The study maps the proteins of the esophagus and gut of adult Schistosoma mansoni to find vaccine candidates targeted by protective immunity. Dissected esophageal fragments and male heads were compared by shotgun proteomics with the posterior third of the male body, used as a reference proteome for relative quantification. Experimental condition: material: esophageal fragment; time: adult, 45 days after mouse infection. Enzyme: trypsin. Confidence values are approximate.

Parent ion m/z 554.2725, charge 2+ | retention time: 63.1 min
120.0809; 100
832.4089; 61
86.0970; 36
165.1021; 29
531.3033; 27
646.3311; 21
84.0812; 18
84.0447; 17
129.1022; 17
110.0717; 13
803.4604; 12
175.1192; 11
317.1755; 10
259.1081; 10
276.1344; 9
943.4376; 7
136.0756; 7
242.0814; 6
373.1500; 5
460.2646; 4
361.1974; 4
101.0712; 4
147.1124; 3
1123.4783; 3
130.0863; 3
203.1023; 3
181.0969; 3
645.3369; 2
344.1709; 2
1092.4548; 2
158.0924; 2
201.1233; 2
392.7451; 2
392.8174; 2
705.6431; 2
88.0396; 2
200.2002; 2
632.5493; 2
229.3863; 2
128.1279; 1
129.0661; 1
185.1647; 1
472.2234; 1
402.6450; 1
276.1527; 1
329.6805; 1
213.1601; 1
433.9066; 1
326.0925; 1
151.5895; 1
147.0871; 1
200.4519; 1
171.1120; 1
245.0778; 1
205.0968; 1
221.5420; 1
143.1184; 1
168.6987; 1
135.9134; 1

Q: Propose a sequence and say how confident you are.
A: FQWDAVWR (99%)

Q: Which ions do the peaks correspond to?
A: y1 at 175.12; y2 at 361.20; y3 at 460.26; y4 at 531.30; y5 at 646.33; y6 at 832.41; b2 at 276.13; y1-NH3 at 158.09; y2-NH3 at 344.17; y7-NH3 at 943.44; y7-NH3²⁺ at 472.22; b2-NH3 at 259.11; internal-AV-CO at 143.12; internal-AV at 171.11; internal-WDA at 373.15; imm Q-NH3 at 84.04; imm D at 88.04; imm Q at 101.07; imm F at 120.08

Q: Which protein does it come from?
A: Putative sorting and assembly machinery (Sam50) protein (A0A3Q0KSI1), residues 196 to 203.

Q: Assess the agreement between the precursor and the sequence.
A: Theoretical m/z = 554.2722, thus error = +0.6 ppm.

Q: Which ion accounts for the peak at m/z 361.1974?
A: m/z 361.1974 is y2: the last 2 residues (WR), charge 1+.